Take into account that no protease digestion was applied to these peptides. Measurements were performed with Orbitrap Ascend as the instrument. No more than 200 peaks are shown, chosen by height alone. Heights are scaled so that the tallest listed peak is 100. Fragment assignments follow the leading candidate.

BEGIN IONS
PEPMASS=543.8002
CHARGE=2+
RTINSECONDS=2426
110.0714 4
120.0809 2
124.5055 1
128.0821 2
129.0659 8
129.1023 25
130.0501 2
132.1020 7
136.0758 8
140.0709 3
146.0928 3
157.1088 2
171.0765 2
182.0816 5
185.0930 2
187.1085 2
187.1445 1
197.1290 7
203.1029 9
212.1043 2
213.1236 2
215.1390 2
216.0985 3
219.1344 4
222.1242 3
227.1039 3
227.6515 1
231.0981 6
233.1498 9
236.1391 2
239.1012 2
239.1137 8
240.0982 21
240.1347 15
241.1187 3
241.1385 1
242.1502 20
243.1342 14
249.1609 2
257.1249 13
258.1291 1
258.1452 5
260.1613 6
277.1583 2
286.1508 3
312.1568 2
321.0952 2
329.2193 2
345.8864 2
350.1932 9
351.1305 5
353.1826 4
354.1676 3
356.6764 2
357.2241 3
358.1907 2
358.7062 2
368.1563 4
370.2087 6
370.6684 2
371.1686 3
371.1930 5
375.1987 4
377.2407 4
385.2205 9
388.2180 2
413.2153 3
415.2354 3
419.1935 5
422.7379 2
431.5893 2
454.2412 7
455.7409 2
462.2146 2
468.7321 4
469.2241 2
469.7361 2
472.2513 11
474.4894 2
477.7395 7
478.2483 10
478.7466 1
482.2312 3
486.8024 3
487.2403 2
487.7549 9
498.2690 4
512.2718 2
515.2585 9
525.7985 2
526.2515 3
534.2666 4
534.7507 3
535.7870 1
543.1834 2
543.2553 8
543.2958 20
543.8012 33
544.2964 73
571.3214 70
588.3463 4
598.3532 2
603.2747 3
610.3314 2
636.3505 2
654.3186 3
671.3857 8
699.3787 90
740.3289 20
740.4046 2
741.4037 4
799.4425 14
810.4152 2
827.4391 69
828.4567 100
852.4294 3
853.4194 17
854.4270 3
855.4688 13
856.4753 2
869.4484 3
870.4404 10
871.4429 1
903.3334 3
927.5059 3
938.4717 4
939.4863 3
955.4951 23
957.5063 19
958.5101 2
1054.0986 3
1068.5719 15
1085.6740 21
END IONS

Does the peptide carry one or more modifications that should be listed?
The answer is no.

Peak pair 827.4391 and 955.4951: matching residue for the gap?
That is a gap of 128.0560, so it matches glutamine (Q) (residue mass 128.0586).

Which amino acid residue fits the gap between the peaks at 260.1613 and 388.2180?
The separation is 128.0567, consistent with glutamine (Q) at residue mass 128.0586.

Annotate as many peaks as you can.
mz,ion
132.1020,y1 +I
260.1613,y2 +Q
388.2180,y3 +Q
286.1508,b2 +RE
385.2205,b3 +V
472.2513,b4 +S
571.3214,b5 +V
699.3787,b6 +Q
350.1932,b6^2
827.4391,b7 +Q
955.4951,b8 +Q
478.2483,b8^2
242.1502,y2-H2O
243.1342,y2-NH3
370.2087,y3-H2O
371.1930,y3-NH3
498.2690,y4-H2O
454.2412,b4-H2O
277.1583,b5-H2O^2
810.4152,b7-NH3
938.4717,b8-NH3
357.2241,a3
671.3857,a6
799.4425,a7
927.5059,a8
543.8012,p^2
478.7466,b8^2 M+1

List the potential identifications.
REVSVQQQI - 99%